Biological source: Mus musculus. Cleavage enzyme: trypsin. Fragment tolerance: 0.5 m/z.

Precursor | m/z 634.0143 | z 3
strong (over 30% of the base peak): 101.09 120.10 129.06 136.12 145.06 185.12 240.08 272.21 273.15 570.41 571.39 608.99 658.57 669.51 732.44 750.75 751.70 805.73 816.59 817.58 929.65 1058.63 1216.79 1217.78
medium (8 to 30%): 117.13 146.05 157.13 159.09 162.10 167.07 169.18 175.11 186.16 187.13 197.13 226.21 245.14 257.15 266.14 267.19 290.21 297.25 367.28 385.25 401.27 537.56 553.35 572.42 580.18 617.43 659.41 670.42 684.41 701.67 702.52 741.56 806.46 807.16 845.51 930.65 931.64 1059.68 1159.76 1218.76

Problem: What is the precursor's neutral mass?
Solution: 1899.021 Da = 3 × (m/z − 1.00728).

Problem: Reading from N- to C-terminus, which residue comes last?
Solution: It is arginine (R).

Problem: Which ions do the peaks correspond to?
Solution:
750.75  y14^2
816.59  y7
570.41  y5
273.15  b3
1216.79  y11
669.51  y6
817.58  y7 iso1
608.99  y11^2
929.65  y8
272.21  y2
1217.78  y11 iso1
1058.63  y9
658.57  y12^2
145.06  b2
120.10  immonium F
670.42  y6 iso1
930.65  y8 iso1
401.27  b4
385.25  y3
1059.68  y9 iso1
257.15  y4^2
741.56  y14-H2O^2 or b8
553.35  y5-NH3
1159.76  y10
157.13  y1-H2O
245.14  a3
175.11  y1
684.41  b7
580.18  y10^2 or y16-H2O^3
117.13  a2
367.28  y3-H2O

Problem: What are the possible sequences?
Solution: {"SGQQPSVGTEIFVGKIPR": "secure"}

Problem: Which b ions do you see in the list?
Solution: b2, b3, b4 and b7.

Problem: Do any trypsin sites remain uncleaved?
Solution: 1; cleavage was missed after K15.

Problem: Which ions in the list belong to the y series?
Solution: y1, y2, y3, y4, y5, y6, y7, y8, y9, y10, y11, y12 and y14.

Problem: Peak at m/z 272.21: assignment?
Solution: The peak at m/z 272.21 is assigned to y2, which represents the last 2 residues (PR), charge 1+.